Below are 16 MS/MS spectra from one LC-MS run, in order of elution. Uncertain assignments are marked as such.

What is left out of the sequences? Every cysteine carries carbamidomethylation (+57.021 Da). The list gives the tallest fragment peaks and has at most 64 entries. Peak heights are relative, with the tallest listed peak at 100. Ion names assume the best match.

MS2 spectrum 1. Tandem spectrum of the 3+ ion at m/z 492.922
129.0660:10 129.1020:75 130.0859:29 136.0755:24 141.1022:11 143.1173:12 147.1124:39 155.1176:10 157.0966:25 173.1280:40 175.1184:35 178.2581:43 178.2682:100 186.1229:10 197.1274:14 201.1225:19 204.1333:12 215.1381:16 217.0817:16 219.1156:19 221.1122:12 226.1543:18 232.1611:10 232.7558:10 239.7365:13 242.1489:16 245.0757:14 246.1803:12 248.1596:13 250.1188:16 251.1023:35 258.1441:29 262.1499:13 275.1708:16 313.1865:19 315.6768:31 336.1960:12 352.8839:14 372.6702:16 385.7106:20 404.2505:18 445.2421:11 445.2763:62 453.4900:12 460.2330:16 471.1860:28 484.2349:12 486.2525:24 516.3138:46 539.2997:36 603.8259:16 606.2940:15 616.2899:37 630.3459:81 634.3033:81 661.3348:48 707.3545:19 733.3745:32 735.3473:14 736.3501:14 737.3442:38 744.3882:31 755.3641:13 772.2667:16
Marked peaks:
* 129.10 = y1-H2O
* 130.09 = y1-NH3
* 147.11 = y1
* 186.12 = y2-H2O
* 204.13 = y2
* 258.14 = y5-H2O++
* 315.68 = y6++
* 404.25 = y4
* 616.29 = b6-H2O
* 630.35 = y6
* 634.30 = b6
* 733.37 = b7
* 744.39 = y7
Top candidate: KTSSETVNPESLGK
Reliability: 90%
Runners-up: nothing close
Measured neutral mass: 1475.744 Da

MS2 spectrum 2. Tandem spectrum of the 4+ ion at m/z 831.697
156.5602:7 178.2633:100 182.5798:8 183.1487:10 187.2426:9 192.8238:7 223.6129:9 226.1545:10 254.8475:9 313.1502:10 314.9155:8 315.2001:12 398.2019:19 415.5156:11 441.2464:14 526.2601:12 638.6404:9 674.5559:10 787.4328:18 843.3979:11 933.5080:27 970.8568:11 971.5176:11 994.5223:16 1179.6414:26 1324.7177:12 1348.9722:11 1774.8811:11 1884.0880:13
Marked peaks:
* 313.15 = QSP internal
* 315.20 = y3
* 398.20 = b4
* 441.25 = LAQQ internal
* 526.26 = b5
* 787.43 = y8
* 933.51 = y28+++
* 1179.64 = y23++
* 1324.72 = y13
Top candidate: TPAQQPGSAKPPTQQVGTPKPLAQQSGLQSPAK
Reliability: 60%
Runners-up: nothing close
Measured neutral mass: 3322.759 Da

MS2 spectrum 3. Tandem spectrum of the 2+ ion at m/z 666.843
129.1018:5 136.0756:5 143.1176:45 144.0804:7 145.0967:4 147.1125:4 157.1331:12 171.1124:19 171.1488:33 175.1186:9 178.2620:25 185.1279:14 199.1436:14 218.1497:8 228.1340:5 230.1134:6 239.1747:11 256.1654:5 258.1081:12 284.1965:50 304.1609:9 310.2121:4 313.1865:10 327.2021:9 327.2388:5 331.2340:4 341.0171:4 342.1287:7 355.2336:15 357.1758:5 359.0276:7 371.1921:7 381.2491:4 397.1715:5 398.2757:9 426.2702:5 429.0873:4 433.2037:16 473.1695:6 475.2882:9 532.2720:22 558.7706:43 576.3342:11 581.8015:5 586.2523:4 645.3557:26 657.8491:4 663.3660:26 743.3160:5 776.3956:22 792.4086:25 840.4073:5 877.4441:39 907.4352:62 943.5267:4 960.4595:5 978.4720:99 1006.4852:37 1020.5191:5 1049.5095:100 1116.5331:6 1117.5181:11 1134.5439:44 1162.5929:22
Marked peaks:
* 171.15 = a2
* 175.12 = y1
* 199.14 = b2
* 304.16 = y2
* 327.20 = b3
* 357.18 = VQE internal
* 433.20 = y3
* 532.27 = y4
* 558.77 = y9-H2O++
* 645.36 = y5
* 776.40 = y6
* 877.44 = y7
* 1006.49 = y8
* 1116.53 = y9-H2O
* 1117.52 = y9-NH3
* 1134.54 = y9
Top candidate: VVQETMLVEER
Reliability: 99%
Runners-up: nothing close
Measured neutral mass: 1331.671 Da
Probably mixed in: GILAADESTGSIAK/2 at m/z 666.85, with y1 147.11, b2 171.11, y2 218.15, b3 284.20, y3 331.23, b4 355.23, b5 426.27, y5 475.29, y6 576.33, y7 663.37, y8 792.41, y9 907.44, y10 978.47, y11 1049.51, y12 1162.59

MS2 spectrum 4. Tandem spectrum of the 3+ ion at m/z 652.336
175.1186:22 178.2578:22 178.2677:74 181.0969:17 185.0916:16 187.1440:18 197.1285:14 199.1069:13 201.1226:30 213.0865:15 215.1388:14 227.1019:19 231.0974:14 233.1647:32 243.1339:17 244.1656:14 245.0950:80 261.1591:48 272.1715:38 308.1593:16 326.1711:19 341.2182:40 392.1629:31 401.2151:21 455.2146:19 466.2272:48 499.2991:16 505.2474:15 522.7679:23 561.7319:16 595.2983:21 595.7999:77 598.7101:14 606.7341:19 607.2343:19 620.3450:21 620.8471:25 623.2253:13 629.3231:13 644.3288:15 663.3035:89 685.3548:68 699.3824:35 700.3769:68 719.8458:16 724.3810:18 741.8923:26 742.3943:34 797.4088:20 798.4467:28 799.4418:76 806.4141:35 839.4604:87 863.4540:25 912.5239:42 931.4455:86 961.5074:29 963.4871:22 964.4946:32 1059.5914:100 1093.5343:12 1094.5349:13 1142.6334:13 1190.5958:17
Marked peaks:
* 175.12 = y1
* 213.09 = b2-H2O
* 231.10 = b2
* 326.17 = b3-H2O
* 401.22 = y3
* 455.21 = b4-H2O
* 629.32 = y5
* 685.35 = y12++
* 719.85 = b13-NH3++
* 741.89 = y13++
* 742.39 = y13++ M+1
* 797.41 = y14-H2O++
* 806.41 = y14++
* 839.46 = y7
Top candidate: ETIELTEDGKPLEVPER
Reliability: 98%
Runners-up: nothing close
Measured neutral mass: 1953.986 Da
Probably mixed in: PM(+15.99)FIVNTNVPR/2 at m/z 652.34, with b2 245.10, y2 272.17, b3 392.16, b4 505.25, y6 700.38, y7 799.44, y8 912.52, y9 1059.59

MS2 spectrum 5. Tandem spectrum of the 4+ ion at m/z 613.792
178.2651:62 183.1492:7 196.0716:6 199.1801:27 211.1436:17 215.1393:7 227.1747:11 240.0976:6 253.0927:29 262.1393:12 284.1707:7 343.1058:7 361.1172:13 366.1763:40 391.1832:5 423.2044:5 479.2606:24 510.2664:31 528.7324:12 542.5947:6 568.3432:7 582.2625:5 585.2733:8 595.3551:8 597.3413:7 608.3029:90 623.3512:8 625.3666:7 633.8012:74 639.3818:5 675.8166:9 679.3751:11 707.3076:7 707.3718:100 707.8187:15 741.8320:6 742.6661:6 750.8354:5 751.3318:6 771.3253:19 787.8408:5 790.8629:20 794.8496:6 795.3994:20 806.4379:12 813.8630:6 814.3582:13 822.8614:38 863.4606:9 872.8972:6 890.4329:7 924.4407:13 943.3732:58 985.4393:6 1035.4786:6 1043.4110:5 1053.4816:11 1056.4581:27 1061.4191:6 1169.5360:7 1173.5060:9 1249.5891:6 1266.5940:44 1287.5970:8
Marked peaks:
* 199.18 = a2
* 227.17 = b2
* 284.17 = y2
* 510.27 = y4
* 623.35 = y5
* 742.67 = y18+++
* 795.40 = y7
* 924.44 = y8
* 1035.48 = y9-H2O
* 1053.48 = y9
Top candidate: LLEQWEKDDEIEEGDLPEHK
Reliability: 90%
Runners-up: nothing close
Measured neutral mass: 2451.139 Da
Probably mixed in: DHIIEVVGSSM(+15.99)PLIGDHQDEDK/4 at m/z 613.29, with b2 253.09, y2 262.14, b3 366.18, y3 391.18, b4 479.26, b5 608.30, b6 707.37, y6 771.33, b7 806.44, b8 863.46, y8 943.37, y9 1056.46, y10 1169.54, y11 1266.59

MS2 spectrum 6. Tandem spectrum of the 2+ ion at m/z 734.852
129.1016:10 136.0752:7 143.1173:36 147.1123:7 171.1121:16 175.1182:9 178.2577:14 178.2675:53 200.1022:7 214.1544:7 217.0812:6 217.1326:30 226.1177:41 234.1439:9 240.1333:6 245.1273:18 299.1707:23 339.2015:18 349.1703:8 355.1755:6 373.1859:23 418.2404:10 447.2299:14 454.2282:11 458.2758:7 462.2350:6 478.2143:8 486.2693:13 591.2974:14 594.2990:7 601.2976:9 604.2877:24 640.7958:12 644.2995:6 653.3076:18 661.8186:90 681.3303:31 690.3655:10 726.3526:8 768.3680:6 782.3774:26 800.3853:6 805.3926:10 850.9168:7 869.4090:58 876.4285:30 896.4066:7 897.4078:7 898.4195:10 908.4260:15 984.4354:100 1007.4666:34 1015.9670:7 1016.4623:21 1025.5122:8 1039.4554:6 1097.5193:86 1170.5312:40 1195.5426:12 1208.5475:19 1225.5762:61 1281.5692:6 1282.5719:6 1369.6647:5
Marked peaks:
* 129.10 = y1-H2O
* 136.08 = imm Y
* 143.12 = a2
* 147.11 = y1
* 171.11 = b2
* 234.14 = y2
* 299.17 = b3
* 349.17 = y3
* 462.24 = b4
* 478.21 = y4
* 591.30 = y5
* 640.80 = y11-H2O++
* 690.37 = y6
* 805.39 = y7
* 876.43 = y8
* 1007.47 = y9
* 1170.53 = y10
* 1281.57 = y11-NH3
* 1282.57 = y11-NH3 M+1
Top candidate: VAQYMADVLEDSK
Reliability: 99%
Runners-up: nothing close
Measured neutral mass: 1467.689 Da

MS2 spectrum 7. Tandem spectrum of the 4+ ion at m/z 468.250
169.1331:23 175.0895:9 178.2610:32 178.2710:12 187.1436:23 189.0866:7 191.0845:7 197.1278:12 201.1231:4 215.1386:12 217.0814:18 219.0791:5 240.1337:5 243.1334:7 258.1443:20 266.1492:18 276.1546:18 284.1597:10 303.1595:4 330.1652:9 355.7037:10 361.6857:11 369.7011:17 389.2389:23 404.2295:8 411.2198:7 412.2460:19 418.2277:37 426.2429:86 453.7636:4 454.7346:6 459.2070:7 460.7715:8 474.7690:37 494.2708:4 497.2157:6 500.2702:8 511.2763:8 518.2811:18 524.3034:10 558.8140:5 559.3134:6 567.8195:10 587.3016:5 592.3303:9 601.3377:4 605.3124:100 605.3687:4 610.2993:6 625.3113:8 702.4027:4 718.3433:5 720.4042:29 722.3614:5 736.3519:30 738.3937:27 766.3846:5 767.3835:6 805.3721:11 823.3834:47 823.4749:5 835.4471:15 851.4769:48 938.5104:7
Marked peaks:
* 169.13 = PV-CO internal
* 189.09 = SE-CO internal
* 191.08 = SM-CO internal
* 197.13 = PV internal
* 215.14 = EL-CO internal
* 217.08 = SE internal
* 219.08 = SM internal
* 243.13 = EL internal
* 258.14 = y2-H2O
* 266.15 = PVS-H2O internal
* 276.15 = y2
* 284.16 = PVS internal
* 303.16 = y5++
* 330.17 = SEL internal
* 369.70 = b6++
* 389.24 = y3
* 426.24 = b7++
* 459.21 = SELE internal
* 474.77 = b8++
* 494.27 = b4
* 497.22 = DHML internal
* 500.27 = y4-H2O
* 518.28 = y4
* 524.30 = b9++
* 558.81 = b10-H2O++
* 559.31 = b10-H2O++ M+1
* 567.82 = b10++
* 587.30 = y5-H2O
* 605.31 = y5
* 625.31 = b5
* 718.34 = y6-H2O
* 736.35 = y6
* 738.39 = b6
* 805.37 = y7-H2O
* 823.38 = y7
* 851.48 = b7
Top candidate: LKDHMLIPVSMSELEK
Reliability: 99%
Runners-up: nothing close
Measured neutral mass: 1868.971 Da

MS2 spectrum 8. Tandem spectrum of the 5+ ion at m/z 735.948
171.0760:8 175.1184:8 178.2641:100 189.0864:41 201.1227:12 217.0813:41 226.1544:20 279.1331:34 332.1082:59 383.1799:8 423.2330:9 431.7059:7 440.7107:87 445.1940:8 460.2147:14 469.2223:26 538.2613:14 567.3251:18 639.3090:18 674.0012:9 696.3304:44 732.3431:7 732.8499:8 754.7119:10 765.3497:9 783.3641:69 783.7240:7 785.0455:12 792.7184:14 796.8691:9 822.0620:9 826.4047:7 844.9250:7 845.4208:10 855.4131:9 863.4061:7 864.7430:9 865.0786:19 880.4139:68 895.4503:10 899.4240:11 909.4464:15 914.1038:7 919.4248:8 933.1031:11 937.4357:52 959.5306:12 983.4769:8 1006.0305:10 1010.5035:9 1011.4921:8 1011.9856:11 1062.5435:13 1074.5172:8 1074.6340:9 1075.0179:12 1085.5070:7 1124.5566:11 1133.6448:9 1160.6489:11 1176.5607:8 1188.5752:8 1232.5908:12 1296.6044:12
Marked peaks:
* 175.12 = y1
* 189.09 = a2
* 201.12 = LS internal
* 217.08 = b2
* 226.15 = PK internal
* 332.11 = b3
* 383.18 = y7-H2O++
* 423.23 = y3
* 431.71 = y8-H2O++
* 440.71 = y8++
* 445.19 = b4
* 460.21 = y9-H2O++
* 469.22 = y9++
* 538.26 = y4
* 639.31 = y5
* 696.33 = y6
* 732.34 = prec-H2O^5
* 765.35 = y7-H2O
* 783.36 = y7
* 864.74 = b25+++
* 865.08 = b25+++ M+1
* 880.41 = y8
* 919.42 = y9-H2O
* 937.44 = y9
* 1296.60 = b25++
Top candidate: SEDLSSGVPKPPAASILHSHSYSDEFGPSGTDFTR
Reliability: 90%
Runners-up: nothing close
Measured neutral mass: 3674.704 Da

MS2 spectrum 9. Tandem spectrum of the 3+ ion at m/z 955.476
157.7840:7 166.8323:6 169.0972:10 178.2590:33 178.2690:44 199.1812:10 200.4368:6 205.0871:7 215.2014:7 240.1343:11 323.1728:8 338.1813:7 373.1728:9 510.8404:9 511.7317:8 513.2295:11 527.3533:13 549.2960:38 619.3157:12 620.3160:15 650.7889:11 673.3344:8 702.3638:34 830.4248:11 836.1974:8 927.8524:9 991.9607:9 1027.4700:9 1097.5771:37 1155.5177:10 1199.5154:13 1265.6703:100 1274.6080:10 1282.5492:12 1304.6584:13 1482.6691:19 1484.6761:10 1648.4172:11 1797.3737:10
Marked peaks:
* 169.10 = PA internal
* 240.13 = b2
* 513.23 = b5
* 549.30 = y10++
* 650.79 = b14++
* 702.36 = y6
* 830.42 = y7
* 1027.47 = b11
* 1097.58 = y10
* 1199.52 = b13
* 1265.67 = y12
* 1282.55 = b14-H2O
* 1482.67 = b16-H2O
Top candidate: (-17.03)-QKGDTPASSTAGDTLSVPAPAVQPEESLK
Reliability: 90%
Runners-up: nothing close
Measured neutral mass: 2863.406 Da

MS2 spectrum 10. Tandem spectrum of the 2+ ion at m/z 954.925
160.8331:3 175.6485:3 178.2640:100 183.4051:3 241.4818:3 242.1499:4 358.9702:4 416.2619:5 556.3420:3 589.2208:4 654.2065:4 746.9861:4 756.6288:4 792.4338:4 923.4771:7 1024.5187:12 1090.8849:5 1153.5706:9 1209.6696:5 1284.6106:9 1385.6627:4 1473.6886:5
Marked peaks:
* 416.26 = y3
* 792.43 = y6
* 923.48 = y7
* 1024.52 = y8
* 1153.57 = y9
* 1284.61 = y10
* 1385.66 = y11
Top candidate: SAYDSTMETMNYVQIR
Reliability: 90%
Runners-up: nothing close
Measured neutral mass: 1907.835 Da

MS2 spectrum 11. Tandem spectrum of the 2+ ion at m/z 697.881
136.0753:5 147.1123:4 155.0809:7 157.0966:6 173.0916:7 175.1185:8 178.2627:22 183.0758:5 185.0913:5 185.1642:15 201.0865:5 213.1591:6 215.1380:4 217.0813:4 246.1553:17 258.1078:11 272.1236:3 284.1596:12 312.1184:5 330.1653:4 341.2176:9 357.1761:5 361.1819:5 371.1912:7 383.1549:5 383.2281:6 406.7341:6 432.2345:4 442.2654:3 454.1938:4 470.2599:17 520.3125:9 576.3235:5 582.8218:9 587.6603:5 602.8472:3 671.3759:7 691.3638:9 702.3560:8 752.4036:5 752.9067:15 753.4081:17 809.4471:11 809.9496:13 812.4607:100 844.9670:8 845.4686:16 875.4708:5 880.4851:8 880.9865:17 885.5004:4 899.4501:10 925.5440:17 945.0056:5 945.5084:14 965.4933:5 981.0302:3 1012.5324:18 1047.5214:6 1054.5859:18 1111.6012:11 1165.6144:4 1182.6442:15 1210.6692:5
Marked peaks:
* 136.08 = imm Y
* 147.11 = y1
* 157.10 = a2
* 185.09 = b2
* 284.16 = b3
* 383.23 = b4
* 520.31 = y4
* 899.45 = y7
* 1012.53 = y8
* 1111.60 = y9
* 1210.67 = y10
Top candidate: SPVVIDYTPYLK
Reliability: 90%
Runners-up: nothing close
Measured neutral mass: 1393.747 Da
Probably mixed in: IVQELPQLLDAR/2 at m/z 697.90, with y1 175.12, b2 213.16, y2 246.16, b3 341.22, y3 361.18, b4 470.26, y7 812.46, y8 925.54, y9 1054.59, y10 1182.64

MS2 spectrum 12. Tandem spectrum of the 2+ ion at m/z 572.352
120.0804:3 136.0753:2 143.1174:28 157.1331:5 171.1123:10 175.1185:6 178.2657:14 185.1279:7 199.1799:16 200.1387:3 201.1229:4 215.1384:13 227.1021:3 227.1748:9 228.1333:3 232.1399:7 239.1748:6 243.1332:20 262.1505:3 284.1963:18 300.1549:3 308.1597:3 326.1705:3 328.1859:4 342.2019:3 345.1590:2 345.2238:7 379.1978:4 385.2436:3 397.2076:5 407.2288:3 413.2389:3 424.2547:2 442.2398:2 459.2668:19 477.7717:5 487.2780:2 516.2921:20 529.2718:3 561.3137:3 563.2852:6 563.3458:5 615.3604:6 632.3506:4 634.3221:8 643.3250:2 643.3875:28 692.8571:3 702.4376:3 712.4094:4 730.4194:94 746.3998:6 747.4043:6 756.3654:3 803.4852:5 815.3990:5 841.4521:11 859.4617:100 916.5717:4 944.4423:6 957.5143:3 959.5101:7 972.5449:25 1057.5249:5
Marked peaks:
* 200.14 = a2
* 228.13 = b2
* 424.25 = b4-H2O
* 563.35 = prec-H2O++
* 702.44 = y6
* 803.49 = y7
* 916.57 = y8
Top candidate: QVITLLSELK
Reliability: 90%
Runners-up: nothing close
Measured neutral mass: 1142.689 Da
Probably mixed in: GLIESALNLGR/2 at m/z 571.83, with b2 171.11, y1 175.12, y2 232.14, b3 284.20, y3 345.22, b4 413.24, y4 459.27, y6 643.39, y7 730.42, y8 859.46, y9 972.54

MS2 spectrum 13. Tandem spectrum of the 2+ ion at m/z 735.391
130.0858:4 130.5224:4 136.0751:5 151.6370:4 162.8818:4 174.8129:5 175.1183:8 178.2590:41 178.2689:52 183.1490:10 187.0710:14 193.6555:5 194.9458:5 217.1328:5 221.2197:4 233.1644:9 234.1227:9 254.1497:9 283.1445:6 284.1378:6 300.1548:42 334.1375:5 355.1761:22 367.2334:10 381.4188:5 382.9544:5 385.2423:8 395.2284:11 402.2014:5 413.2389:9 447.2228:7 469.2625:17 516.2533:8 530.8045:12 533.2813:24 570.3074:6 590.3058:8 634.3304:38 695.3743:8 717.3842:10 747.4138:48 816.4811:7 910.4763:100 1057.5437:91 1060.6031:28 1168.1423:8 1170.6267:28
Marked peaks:
* 136.08 = imm Y
* 175.12 = y1
* 187.07 = b2
* 300.15 = b3
* 385.24 = a4
* 395.23 = b4-H2O
* 413.24 = b4
* 516.25 = y4-NH3
* 533.28 = y4
* 634.33 = y5
* 747.41 = y6
* 910.48 = y7
* 1057.54 = y8
* 1170.63 = y9
Top candidate: EGILFYITPNFR
Reliability: 99%
Runners-up: nothing close
Measured neutral mass: 1468.767 Da

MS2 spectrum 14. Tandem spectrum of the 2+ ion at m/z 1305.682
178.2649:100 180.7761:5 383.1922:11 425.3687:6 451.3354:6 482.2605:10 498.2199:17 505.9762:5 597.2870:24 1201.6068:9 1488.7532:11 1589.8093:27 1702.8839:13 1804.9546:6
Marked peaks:
* 383.19 = b4
* 482.26 = b5
* 498.22 = PADVD internal
* 597.29 = b6
* 1201.61 = y12
* 1488.75 = y15
* 1589.81 = y16
* 1702.88 = y17
Top candidate: VPADVDPLTITSSLSSDGVLTVNGPR
Reliability: 90%
Runners-up: nothing close
Measured neutral mass: 2609.349 Da

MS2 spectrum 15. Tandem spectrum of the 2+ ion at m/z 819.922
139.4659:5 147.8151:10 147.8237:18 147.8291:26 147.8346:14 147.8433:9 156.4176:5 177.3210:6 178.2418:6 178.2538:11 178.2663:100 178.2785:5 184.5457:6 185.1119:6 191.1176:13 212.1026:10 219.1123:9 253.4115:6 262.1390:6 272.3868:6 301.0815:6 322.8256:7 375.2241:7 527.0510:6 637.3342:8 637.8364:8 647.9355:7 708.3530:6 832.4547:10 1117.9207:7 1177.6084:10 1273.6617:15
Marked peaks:
* 191.12 = a2
* 219.11 = b2
* 262.14 = y2
* 375.22 = y3
* 637.33 = y11++
* 637.84 = y11++ M+1
* 832.45 = y7
* 1273.66 = y11
Top candidate: AFFPNMVNMIVLDK
Reliability: 90%
Runners-up: nothing close
Measured neutral mass: 1637.829 Da

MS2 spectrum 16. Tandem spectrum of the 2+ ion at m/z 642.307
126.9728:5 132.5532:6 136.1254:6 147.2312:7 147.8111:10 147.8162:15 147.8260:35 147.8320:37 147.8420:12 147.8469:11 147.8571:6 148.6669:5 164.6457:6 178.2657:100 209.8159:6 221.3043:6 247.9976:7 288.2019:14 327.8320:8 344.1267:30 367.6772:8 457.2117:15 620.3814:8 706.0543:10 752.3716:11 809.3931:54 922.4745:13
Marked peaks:
* 288.20 = y2
* 344.13 = b3-H2O
* 457.21 = b4-H2O
* 752.37 = y5
* 809.39 = y6
* 922.47 = y7
Top candidate: (+42.01)-SMTLGYWDIR
Reliability: 90%
Runners-up: nothing close
Measured neutral mass: 1282.599 Da

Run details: Putamen and entorhinal cortex patches lysed in RIPA; 5 µg protein short SDS-PAGE, in-gel trypsin digestion, peptide extraction; label-free LC-MS/MS on Orbitrap Fusion Lumos. Experimental condition: organism: Papio (baboon). Digestion enzyme: trypsin. Peptides were fragmented with HCD and the spectra were recorded on Orbitrap Fusion Lumos.